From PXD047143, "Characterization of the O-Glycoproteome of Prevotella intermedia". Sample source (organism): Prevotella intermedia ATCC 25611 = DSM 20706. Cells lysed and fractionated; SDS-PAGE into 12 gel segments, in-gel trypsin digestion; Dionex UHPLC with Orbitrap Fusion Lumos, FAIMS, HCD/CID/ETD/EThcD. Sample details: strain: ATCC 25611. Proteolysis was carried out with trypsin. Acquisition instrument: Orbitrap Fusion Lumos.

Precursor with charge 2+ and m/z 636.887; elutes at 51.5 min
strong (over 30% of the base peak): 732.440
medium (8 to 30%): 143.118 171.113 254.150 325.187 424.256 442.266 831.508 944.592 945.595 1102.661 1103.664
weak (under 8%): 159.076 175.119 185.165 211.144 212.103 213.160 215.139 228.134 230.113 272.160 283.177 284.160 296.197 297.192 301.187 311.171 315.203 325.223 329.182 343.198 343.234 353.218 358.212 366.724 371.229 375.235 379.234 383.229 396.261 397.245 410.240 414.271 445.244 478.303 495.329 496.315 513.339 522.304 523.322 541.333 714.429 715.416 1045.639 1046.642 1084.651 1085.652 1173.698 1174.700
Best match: VAGTLVPLFSLR - 99%
PTMs: none; Calculated mass: 1271.7602 Da; Bond coverage: 9 of 11; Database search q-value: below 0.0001; Observed mass: 1271.759 Da; Residues whose order the peaks leave open: P7-L8, S10-L11
Peaks accounted for:
143.118 a2
159.076 internal GT
171.113 b2
175.119 y1
185.165 internal LV-CO
211.144 internal PL
212.103 internal AGT-H2O
213.160 internal LV
215.139 internal TL
228.134 b3
230.113 internal AGT
254.150 internal GTL-H2O
272.160 internal GTL
301.187 a4
311.171 b4-H2O
329.182 b4
343.198 internal AGTL
358.212 y3-NH3
366.724 y6^2
371.229 internal GTLV
375.235 y3
414.271 a5
424.256 b5-H2O
442.266 b5
445.244 internal PLFS
513.339 a6
522.304 y4
523.322 y9^2
541.333 b6
714.429 y6-H2O
715.416 y6-NH3
732.440 y6
831.508 y7
944.592 y8
945.595 y8 iso1
1045.639 y9
1084.651 y10-H2O
1102.661 y10
1103.664 y10 iso1
1173.698 y11